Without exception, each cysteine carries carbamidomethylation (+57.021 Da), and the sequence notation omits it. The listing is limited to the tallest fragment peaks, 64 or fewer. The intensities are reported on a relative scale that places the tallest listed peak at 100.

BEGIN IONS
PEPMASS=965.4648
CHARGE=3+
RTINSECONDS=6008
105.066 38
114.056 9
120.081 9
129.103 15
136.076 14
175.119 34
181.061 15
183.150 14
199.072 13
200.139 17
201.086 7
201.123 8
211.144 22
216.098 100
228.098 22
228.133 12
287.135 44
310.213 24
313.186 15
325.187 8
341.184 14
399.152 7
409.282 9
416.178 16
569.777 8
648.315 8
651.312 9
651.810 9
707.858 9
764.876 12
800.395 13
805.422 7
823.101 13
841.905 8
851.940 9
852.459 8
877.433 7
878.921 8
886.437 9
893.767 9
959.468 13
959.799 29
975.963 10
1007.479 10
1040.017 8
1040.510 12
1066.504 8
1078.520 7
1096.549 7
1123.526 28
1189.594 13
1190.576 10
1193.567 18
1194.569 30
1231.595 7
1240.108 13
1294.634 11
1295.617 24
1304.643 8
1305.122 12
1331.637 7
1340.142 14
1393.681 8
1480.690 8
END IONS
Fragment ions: y1 +R = 175.119 | y6 = 805.422 | y8 +TC = 1066.504 | y9 +G = 1123.526 | y10 +A = 1194.569 | y11 +T = 1295.617 | y11^2 = 648.315 | y13 +NA = 1480.690 | y15^2 +YL = 878.921 | y17^2 +GH = 975.963 | y18^2 +K = 1040.017 | y19^2 +I = 1096.549 | y21^2 +GE = 1189.594 | y22^2 +T = 1240.108 | y23^2 +E = 1304.643 | y24^2 +A = 1340.142 | y24^3 = 893.767 | b2 +SQ = 216.098 | b3 +A = 287.135 | b4 +E = 416.178 | b11^2 = 569.777 | b12^2 +Y = 651.312 | b13^2 +L = 707.858 | b14^2 +N = 764.876 | b15^2 +A = 800.395 | b17^2 +TA = 886.437 | y3-NH3^2 = 200.139 | y22-NH3^2 = 1231.595 | y24-NH3^2 = 1331.637 | b2-NH3 = 199.072 | b4-NH3 = 399.152 | b16-H2O^2 = 841.905 | b17-H2O^2 = 877.433 | parent-H2O^3 = 959.468 | parent-NH3^3 = 959.799 | AE internal = 201.086 | LN internal = 228.133 | imm. Y = 136.076 | b12^2 iso1 = 651.810 | y18^2 iso1 = 1040.510
Likeliest peptide: SQAETGEIKGHYLNATAGTCEEMLKR, 0.99
Elemental formula: C120H196N36O43S2
Precursor error: +0.9 ppm
Matched intensity: 65%
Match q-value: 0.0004
Organism: Marchantia polymorpha
Measured neutral mass: 2893.373 Da

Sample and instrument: Source organism: Marchantia polymorpha. Enzyme used for proteolysis: trypsin. The instrument was Q Exactive, and the fragmentation method was HCD.